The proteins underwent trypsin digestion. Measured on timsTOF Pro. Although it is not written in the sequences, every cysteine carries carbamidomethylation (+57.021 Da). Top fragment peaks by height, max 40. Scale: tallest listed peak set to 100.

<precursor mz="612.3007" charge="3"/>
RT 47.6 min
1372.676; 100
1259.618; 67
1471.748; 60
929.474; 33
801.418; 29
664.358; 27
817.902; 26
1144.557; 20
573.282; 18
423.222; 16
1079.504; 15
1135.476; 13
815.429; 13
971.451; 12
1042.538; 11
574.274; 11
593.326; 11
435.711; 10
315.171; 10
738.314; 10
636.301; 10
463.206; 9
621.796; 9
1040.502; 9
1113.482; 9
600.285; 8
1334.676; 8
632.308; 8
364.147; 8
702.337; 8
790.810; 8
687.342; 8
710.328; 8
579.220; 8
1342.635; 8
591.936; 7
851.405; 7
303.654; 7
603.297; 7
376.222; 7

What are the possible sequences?
AEYVIDSQGAHAAVEFK (very high)

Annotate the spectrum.
364.147 (b3), 376.222 (int. YVI), 423.222 (y3), 463.206 (b4), 593.326 (y5), 621.796 (b12^2), 664.358 (y6), 801.418 (y7), 817.902 (y15^2), 929.474 (y9), 1040.502 (y10-17), 1144.557 (y11), 1259.618 (y12), 1372.676 (y13), 1471.748 (y14)

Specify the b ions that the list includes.
b3, b4 and b12.

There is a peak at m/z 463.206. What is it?
Identity of m/z 463.206: b4 - the first 4 residues (AEYV), charge 1+.

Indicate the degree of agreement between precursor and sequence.
theoretical_mz=612.3039; error=-5.1 ppm.

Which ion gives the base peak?
m/z: 1372.676 | Ion: y13 | Description: the last 13 residues (IDSQGAHAAVEFK), charge 1+